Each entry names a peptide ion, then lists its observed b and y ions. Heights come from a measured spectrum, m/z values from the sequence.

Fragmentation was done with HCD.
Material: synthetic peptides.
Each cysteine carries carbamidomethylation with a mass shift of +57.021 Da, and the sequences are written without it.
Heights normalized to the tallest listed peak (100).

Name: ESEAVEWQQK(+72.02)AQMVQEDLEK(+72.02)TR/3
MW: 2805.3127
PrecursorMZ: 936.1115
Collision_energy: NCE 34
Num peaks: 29
175.119 20 y1
217.082 14 b2
276.167 19 y2
346.124 15 b3
417.162 23 b4
476.283 33 y3
516.230 14 b5
545.772 2 y8^2
605.325 29 y4
644.296 2 b10^2
645.273 10 b6
718.409 45 y5
831.352 6 b7
833.436 42 y6
860.433 2 y13^2
924.462 3 y14^2
959.411 7 b8
962.479 61 y7
1087.469 7 b9
1090.537 100 y8
1189.606 60 y9
1287.585 5 b10
1320.646 36 y10
1358.622 4 b11
1448.705 17 y11
1486.681 2 b12
1519.742 20 y12
1719.858 5 y13
1847.917 2 y14

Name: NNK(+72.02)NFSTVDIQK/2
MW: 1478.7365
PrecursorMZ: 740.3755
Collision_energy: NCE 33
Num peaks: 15
147.113 36 y1
229.093 35 b2
275.171 46 y2
388.255 43 y3
429.209 81 b3
503.282 71 y4
543.252 9 b4
602.351 26 y5
690.321 14 b5
703.398 41 y6
790.430 97 y7
937.499 65 y8
977.469 8 b8
1051.542 100 y9
1251.658 33 y10

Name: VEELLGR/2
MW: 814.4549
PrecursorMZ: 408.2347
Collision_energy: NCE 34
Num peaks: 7
175.119 100 y1
229.118 20 b2
232.140 13 y2
345.224 11 y3
458.309 15 y4
587.351 38 y5
716.394 22 y6

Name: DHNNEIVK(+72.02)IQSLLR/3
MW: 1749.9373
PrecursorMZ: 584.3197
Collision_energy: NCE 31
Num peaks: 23
175.119 23 y1
253.093 6 b2
288.203 12 y2
362.156 6 b6^2
365.235 8 y6^2
367.136 3 b3
401.287 8 y3
465.293 2 y7^2
481.179 1 b4
488.319 56 y4
511.749 12 b8^2
514.827 3 y8^2
610.222 46 b5
616.378 100 y5
723.306 46 b6
729.462 55 y6
788.920 4 b13^2
822.374 25 b7
929.578 22 y7
1022.490 33 b8
1028.646 13 y8
1135.574 8 b9
1141.730 3 y9

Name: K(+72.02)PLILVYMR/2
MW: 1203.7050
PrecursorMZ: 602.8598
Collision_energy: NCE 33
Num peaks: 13
175.119 40 y1
298.176 23 b2
306.159 3 y2
411.260 50 b3
469.223 15 y3
502.802 12 y8^2
524.344 10 b4
568.291 24 y4
637.428 4 b5
681.375 82 y5
794.459 72 y6
907.543 68 y7
1004.596 100 y8

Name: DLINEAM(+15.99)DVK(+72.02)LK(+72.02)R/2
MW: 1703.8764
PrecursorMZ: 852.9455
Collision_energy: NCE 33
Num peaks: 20
175.119 56 y1
229.118 100 b2
342.202 22 b3
375.235 45 y2
456.245 7 b4
488.319 55 y3
560.805 3 y8^2
585.288 15 b5
656.325 6 b6
682.348 4 y10^2
688.435 91 y4
738.890 4 y11^2
787.504 59 y5
902.531 80 y6
1017.456 3 b9
1049.566 56 y7
1120.603 74 y8
1249.646 38 y9
1363.689 77 y10
1476.773 7 y11

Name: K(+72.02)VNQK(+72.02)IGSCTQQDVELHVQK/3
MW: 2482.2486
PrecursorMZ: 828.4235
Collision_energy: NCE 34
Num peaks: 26
147.113 38 y1
275.171 43 y2
300.192 75 b2
371.708 27 b5^2
374.240 55 y3
414.235 35 b3
428.250 12 b6^2
456.761 12 b7^2
511.299 100 y4
542.293 73 b4
548.293 7 y9^2
624.383 66 y5
742.409 96 b5
753.425 66 y6
814.888 8 y14^2
852.494 47 y7
855.493 37 b6
912.515 12 b7
967.521 95 y8
999.547 10 b8
1055.515 8 b17^2
1095.579 55 y9
1105.050 8 b18^2
1223.638 25 y10
1324.686 31 y11
1628.770 12 y14